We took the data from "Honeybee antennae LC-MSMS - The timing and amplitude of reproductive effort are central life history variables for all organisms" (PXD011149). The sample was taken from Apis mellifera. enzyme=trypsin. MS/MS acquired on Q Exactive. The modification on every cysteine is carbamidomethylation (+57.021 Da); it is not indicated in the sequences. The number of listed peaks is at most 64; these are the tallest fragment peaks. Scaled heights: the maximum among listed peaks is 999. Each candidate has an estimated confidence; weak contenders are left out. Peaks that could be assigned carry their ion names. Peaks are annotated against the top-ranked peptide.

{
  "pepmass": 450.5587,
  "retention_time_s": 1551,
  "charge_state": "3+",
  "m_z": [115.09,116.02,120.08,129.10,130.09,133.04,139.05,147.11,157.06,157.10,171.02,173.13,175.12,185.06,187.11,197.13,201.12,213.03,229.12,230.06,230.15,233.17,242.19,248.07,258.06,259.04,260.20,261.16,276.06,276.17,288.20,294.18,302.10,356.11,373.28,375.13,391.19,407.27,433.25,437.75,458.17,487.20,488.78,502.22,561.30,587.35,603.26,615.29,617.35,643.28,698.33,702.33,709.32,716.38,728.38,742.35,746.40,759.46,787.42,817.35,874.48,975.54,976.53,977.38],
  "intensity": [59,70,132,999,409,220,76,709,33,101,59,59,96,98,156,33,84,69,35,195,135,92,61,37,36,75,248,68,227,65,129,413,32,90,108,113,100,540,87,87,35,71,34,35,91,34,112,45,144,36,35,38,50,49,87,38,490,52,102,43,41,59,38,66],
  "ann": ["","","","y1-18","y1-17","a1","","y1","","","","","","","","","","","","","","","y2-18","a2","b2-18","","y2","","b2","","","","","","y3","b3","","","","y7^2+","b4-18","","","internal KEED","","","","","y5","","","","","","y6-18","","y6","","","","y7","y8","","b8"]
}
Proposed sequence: CDVTKEEDILK - secure
Chemical formula: C56H96N14O22S | Theoretical neutral mass: 1348.6544 Da | Share of listed intensity explained: 51% | Bonds covered: 8 of 10 | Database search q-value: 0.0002 | Protein match: Farnesol dehydrogenase (LOC412458, A0A7M7MPK3) | Species: Apis mellifera | Measured neutral mass: 1348.654 Da | Residues the ladder does not order: C1-D2, E7-D8